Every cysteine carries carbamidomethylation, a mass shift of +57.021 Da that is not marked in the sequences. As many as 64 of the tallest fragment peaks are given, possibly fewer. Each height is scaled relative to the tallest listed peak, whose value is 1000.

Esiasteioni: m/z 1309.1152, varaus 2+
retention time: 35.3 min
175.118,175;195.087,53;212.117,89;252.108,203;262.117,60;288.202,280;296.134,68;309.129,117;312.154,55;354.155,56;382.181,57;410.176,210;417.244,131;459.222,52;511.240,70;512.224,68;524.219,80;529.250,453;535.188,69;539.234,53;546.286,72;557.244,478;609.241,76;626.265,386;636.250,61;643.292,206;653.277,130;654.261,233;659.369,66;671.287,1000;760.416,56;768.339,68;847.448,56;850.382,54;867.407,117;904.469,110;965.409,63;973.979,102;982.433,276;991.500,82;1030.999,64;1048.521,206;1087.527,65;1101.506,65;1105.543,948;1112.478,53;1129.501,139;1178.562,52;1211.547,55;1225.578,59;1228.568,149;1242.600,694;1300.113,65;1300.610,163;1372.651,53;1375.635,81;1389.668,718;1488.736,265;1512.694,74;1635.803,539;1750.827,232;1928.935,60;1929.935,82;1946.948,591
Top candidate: FNTGHNPVDFVFHGGSGSTLEEIR
Conf.: very high
Alternative assignments: none close
Molecular formula: C116H169N33O37
Precursor error: -7.6 ppm
Bond coverage: 20 of 23
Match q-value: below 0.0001
From protein: Fructose-bisphosphate aldolase (Fjoh_1463, A5FJW7)
Protein's organism: Flavobacterium johnsoniae
Neutral mass: 2616.216 Da
Order not fixed by the main ion series: F1-N2, T3-H5
Peak annotations: 175.118 y1, 288.202 y2, 417.244 y3, 546.286 y4, 659.369 y5, 760.416 y6, 847.448 y7, 904.469 y8, 991.500 y9, 1048.521 y10, 1105.543 y11, 1242.600 y12, 1389.668 y13, 1488.736 y14, 1635.803 y15, 1750.827 y16, 1946.948 y18, 973.979 y18++, 1030.999 y19++, 1178.562 y22++, 262.117 b2, 557.244 b5, 671.287 b6, 768.339 b7, 867.407 b8, 982.433 b9, 1129.501 b10, 1228.568 b11, 1375.635 b12, 1512.694 b13, 1087.527 y11-H2O, 1225.578 y12-NH3, 1372.651 y13-NH3, 1928.935 y18-H2O, 1929.935 y18-NH3, 539.234 b5-H2O, 653.277 b6-H2O, 654.261 b6-NH3, 850.382 b8-NH3, 965.409 b9-NH3, 1112.478 b10-NH3, 1211.547 b11-NH3, 529.250 a5, 643.292 a6, 1101.506 a10, 1300.113 p-H2O++, 1300.610 p-NH3++, 195.087 GH internal, 252.108 HN internal, 296.134 TGH internal, 309.129 GHN internal, 312.154 PVD internal, 410.176 NTGH internal, 459.222 PVDF internal

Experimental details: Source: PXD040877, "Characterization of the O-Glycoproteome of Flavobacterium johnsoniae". Source organism: Flavobacterium johnsoniae UW101. Peptides were produced with trypsin as the protease. Which instrument? Orbitrap Fusion Lumos.